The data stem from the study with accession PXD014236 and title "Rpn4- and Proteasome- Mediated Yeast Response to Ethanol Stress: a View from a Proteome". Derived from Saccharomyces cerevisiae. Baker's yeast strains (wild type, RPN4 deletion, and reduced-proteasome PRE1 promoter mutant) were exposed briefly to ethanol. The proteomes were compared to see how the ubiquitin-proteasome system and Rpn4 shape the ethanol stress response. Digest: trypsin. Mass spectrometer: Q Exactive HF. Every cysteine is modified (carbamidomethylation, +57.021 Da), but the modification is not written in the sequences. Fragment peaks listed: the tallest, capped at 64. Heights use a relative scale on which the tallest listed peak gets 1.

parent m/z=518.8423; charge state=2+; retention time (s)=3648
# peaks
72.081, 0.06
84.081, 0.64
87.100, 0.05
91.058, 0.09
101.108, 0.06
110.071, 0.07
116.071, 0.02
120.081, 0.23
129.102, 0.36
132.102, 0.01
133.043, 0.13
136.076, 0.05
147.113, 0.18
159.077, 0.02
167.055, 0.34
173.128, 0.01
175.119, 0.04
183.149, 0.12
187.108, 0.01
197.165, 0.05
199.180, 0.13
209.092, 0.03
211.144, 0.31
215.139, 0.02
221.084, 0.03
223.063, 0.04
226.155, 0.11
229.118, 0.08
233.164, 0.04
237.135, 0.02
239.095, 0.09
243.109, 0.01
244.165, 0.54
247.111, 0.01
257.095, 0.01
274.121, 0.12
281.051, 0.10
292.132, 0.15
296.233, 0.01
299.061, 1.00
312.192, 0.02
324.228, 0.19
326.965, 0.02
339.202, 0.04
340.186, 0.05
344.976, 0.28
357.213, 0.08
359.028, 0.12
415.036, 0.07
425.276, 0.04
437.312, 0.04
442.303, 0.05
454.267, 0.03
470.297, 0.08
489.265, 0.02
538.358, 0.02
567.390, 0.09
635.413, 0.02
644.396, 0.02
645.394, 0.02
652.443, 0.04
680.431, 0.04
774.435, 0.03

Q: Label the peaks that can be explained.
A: 84.08 Imm-K-NH3; 244.17 y2; 129.10 y1-H2O; 147.11 y1; 226.16 y2-H2O; 567.39 y5; 357.21 b3; 470.30 b4; 101.11 a1; 442.30 a4; 340.19 b3-NH3; 680.43 b6; 339.20 b3-H2O; 652.44 a6

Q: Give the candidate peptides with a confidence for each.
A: KDLIPLLPK
Confidence: 0.99